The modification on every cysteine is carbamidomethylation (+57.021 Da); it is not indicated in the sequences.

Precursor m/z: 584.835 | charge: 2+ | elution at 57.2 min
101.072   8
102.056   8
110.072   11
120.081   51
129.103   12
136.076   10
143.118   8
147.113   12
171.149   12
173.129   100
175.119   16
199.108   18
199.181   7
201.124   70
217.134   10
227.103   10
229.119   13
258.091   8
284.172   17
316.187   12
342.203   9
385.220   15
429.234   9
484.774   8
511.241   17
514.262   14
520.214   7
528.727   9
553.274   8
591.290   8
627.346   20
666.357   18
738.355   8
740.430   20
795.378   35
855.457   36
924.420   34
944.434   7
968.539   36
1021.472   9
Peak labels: 102.056 (E immonium) | 110.072 (H immonium) | 129.103 (y_1-H2O) | 147.113 (y_1) | 173.129 (a_2) | 201.124 (b_2) | 229.119 (int. LD) | 284.172 (y_2) | 342.203 (int. LLD) | 385.220 (y_3) | 429.234 (b_4) | 484.774 (y_8++) | 514.262 (y_4) | 627.346 (y_5) | 740.430 (y_6) | 855.457 (y_7) | 968.539 (y_8)
Likeliest peptide: SLLDLIETHK - 99%
Modifications: none
Formula: C52H89N13O17
Monoisotopic mass: 1167.6499 Da
Matched intensity: 55%
Neutral mass: 1167.655 Da
Stretches of unproven order: S1-L2

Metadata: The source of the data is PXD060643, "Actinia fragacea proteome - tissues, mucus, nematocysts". Derived from Actinia fragacea. Conditions of this sample: extract: SDT buffer protein extract, trypsin digest. Enzymatic digestion was performed using trypsin. The spectra come from Q Exactive HF, and fragmentation was by HCD.